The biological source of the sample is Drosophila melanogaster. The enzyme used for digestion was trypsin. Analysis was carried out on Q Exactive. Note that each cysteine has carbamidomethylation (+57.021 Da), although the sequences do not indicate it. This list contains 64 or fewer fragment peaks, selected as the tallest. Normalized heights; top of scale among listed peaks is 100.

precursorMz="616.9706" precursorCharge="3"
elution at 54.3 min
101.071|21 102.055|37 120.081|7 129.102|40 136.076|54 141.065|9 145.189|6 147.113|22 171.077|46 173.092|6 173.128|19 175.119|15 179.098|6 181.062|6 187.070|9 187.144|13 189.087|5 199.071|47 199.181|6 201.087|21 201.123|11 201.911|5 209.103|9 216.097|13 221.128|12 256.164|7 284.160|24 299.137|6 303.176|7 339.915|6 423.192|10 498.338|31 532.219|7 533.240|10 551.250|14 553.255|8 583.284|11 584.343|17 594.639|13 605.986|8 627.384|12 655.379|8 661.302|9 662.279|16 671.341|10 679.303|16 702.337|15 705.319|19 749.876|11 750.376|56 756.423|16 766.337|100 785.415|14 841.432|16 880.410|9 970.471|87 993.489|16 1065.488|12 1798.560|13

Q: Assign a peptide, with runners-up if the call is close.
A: KAALAEAEGELSQQM[+15.9949]EK
Probability correct: 0.99
Alternatives: none close

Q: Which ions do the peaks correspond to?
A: y1 = 147.113; y3 = 423.192; y4 = 551.250; y5 = 679.303; y6 = 766.337; y9 = 1065.488; y9++ = 533.240; b6 = 584.343; b7 = 655.379; b9 = 841.432; b10 = 970.471; y1-H2O = 129.102; y5-H2O = 661.302; y5-NH3 = 662.279; y6-CH4SO = 702.337; b6-NH3++ = 284.160; a7 = 627.384; int(AAL) = 256.164; Q immonium = 101.071; E immonium = 102.055

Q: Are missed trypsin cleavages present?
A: 1 found, after K1.

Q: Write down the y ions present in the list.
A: y1, y3, y4, y5, y6 and y9.

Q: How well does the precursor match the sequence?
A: Theoretical m/z 616.9718; mass error -1.9 ppm.